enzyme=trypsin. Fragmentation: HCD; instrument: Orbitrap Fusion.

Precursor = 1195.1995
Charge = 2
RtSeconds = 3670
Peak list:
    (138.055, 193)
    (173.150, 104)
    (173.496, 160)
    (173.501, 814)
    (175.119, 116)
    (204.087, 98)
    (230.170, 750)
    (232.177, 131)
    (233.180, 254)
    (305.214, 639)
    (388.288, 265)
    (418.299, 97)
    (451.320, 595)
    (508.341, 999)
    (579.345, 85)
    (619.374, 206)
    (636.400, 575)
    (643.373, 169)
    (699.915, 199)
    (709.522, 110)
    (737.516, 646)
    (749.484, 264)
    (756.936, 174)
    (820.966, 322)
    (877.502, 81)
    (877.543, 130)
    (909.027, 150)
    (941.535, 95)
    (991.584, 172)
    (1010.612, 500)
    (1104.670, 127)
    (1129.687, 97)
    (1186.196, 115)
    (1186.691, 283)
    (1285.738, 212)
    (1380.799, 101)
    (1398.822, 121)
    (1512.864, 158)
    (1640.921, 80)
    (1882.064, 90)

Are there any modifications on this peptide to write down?
Yes. Modification entry: a TMTpro tag on the N-terminus, a TMTpro tag on K1 and a TMTpro tag on K13.

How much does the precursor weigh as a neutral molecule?
The value is 2388.384 Da, the product of (m/z − 1.00728) and 2.

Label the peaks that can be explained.
451.320 [y1] | 508.341 [y2] | 636.400 [y3] | 749.484 [y4] | 877.543 [y5] | 991.584 [y6] | 1104.670 [y7] | 737.516 [b1] | 1010.612 [b4] | 1285.738 [b6] | 643.373 [b6++] | 1398.822 [b7] | 699.915 [b7++] | 1512.864 [b8] | 756.936 [b8++] | 1640.921 [b9] | 820.966 [b9++] | 877.502 [b10++] | 1882.064 [b11] | 941.535 [b11++] | 619.374 [y3-NH3] | 709.522 [a1] | 1186.196 [p-H2O++] | 1186.691 [p-NH3++] | 305.214 [intact tag]

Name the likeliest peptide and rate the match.
  (+304.21)-K(+304.21)GTDFQLNQLQGK(+304.21) - high, 99%

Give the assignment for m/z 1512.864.
The peak at m/z 1512.864 is assigned to b8, which represents the first 8 residues (KGTDFQLN), charge 1+.